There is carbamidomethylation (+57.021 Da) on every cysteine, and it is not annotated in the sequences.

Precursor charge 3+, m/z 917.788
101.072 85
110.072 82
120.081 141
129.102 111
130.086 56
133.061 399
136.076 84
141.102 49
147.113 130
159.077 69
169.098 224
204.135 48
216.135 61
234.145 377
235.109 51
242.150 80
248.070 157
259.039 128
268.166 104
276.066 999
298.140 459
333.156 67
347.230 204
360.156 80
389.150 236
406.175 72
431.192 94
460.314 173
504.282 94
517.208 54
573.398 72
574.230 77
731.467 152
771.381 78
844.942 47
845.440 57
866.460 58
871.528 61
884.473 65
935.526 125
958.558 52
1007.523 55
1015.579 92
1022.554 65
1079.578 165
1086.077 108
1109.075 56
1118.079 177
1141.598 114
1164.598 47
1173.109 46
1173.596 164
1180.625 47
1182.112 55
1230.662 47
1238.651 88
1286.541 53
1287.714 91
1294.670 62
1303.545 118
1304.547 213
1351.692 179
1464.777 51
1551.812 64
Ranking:
- DCLQGFQLTHSLGGGTGSGM[Oxidation]GTLLLSK 50%
- DCLQGFQLTHSLGGGTGSGM[Oxidation]GTLLISK 50%
Leucine and isoleucine cannot be told apart here.
Assigned peaks under the best match:
| m/z | ion |
|---|---|
| 276.066 | b2 |
| 234.145 | y2 |
| 389.150 | b3 |
| 347.230 | y3 |
| 1351.692 | y15 |
| 1118.079 | y23 2+ |
| 460.314 | y4 |
| 1079.578 | y11 |
| 1173.596 | y24-NH3 2+ |
| 248.070 | a2 |
| 731.467 | y7 |
| 120.081 | imm(F) |
| 147.113 | y1 |
| 935.526 | y9 |
| 129.102 | y1-H2O |
| 1086.077 | y23-CH4SO 2+ |
| 1015.579 | y11-CH4SO |
| 1238.651 | y25 2+ |
| 101.072 | imm(Q) |
| 110.072 | imm(H) |
| 242.150 | int(LQ) |
| 574.230 | b5 |
| 573.398 | y5 |
| 159.077 | int(GT) |
| 333.156 | int(QGF) |
| 1022.554 | y10 |
| 1551.812 | y17 |
| 1294.670 | y14 |
| 871.528 | y9-CH4SO |
| 216.135 | y2-H2O |
| 845.440 | y18 2+ 13C |
| 130.086 | y1-NH3 |
| 1109.075 | y23-H2O 2+ |
| 1182.112 | y24 2+ |
| 1007.523 | y21-NH3 2+ |
| 517.208 | b4 |
| 958.558 | y10-CH4SO |
| 1464.777 | y16 |
| 844.942 | y18 2+ |
| 1180.625 | y12 |
| 1173.109 | y24-H2O 2+ |

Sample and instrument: Sample: Homo sapiens. Sample details: material: stimulated saliva; extract: LysC and trypsin digest; method: nano-LC C18 reversed phase, Q Exactive HF, top12 DDA HCD. Fragmentation = HCD.